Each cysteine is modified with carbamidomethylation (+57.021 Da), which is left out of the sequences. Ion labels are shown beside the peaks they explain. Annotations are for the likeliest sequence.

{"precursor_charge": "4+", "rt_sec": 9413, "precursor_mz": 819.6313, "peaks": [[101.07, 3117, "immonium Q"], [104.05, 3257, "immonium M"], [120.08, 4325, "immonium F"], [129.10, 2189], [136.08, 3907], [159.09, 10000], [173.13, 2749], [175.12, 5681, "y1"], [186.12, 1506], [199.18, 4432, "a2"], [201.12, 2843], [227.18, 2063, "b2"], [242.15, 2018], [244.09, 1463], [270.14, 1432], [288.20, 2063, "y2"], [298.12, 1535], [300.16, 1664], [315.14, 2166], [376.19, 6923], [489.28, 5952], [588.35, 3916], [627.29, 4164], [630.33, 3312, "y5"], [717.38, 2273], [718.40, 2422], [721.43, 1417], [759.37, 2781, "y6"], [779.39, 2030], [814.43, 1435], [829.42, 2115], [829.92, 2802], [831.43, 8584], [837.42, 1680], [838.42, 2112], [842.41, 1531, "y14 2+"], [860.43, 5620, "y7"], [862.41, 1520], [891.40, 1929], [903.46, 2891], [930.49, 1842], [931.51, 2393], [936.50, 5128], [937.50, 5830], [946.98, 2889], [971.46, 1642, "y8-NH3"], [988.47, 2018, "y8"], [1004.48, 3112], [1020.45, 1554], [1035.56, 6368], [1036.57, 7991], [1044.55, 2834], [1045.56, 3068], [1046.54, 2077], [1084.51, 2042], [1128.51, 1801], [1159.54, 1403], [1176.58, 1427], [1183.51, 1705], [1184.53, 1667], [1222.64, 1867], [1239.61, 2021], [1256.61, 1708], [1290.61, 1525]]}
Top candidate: IIDEEGVESINDMFHENAMLQTENNNLR
How sure: strong
Monoisotopic mass: 3274.4871 Da; Precursor error: +2.8 ppm; Backbone bonds with an ion: 8 of 27; Protein: Kinesin-like protein KIF21A (KIF21A, Q7Z4S6); Location: 409-436; Precursor neutral mass: 3274.496 Da
Probable second peptide in the scan: LNDHFPLVVWQTGSGTQTNMNVNEVISNR [z=4] - y3 (376.19), y4 (489.28), y5 (588.35), b5 (627.29), y7 (831.43), b8 (936.50), b9 (1035.56), y9 (1044.55)

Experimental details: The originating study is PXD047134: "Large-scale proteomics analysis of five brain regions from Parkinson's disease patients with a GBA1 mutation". Sample: Homo sapiens. Conditions of this sample: material: brain tissue; clinical group: idiopathic Parkinson's disease. Protease for the digest: trypsin. MS/MS on Q Exactive HF, fragmentation by HCD.